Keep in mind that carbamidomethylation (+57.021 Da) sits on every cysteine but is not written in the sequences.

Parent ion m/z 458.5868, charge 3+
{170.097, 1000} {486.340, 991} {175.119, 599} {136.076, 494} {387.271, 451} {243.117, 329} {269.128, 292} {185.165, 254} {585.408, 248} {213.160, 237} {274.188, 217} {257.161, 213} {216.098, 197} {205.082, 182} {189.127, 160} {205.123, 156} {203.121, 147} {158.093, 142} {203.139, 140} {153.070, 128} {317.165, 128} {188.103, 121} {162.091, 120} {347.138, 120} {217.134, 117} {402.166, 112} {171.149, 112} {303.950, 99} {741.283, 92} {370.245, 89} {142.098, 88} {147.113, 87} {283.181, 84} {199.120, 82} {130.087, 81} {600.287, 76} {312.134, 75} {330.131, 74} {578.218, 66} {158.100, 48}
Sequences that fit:
1. NTMVDDLVVLVR (confidence 99%)
Modifications: none
Bond coverage: 7 of 11
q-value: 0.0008
Protein: Complement component C8 beta chain (C8B, A0A3Q2LBD1)
Protein positions: 417-428
Protein's organism: Equus caballus
Neutral mass: 1372.739 Da
Order taken from the database: N1-T2, V4-L7
Fragment matches: 158.09 y1-NH3, 175.12 y1, 185.17 int LV-CO, 188.10 a2, 213.16 int LV, 216.10 b2, 257.16 y2-NH3, 274.19 y2, 330.13 int VDD, 347.14 b3, 370.25 y3-NH3, 387.27 y3, 486.34 y4, 585.41 y5

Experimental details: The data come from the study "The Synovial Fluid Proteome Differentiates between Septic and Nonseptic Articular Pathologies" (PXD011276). Origin (species): Equus caballus. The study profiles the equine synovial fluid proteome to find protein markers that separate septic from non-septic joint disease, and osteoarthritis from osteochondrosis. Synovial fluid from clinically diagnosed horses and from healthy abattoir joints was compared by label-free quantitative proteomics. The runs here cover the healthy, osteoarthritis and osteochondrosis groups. The sample: material: synovial fluid; health: osteochondrosis; extract: ProteoMiner low-abundance protein enrichment, on-bead tryptic digest. Proteins were subjected to digestion with trypsin. MS used: Q Exactive.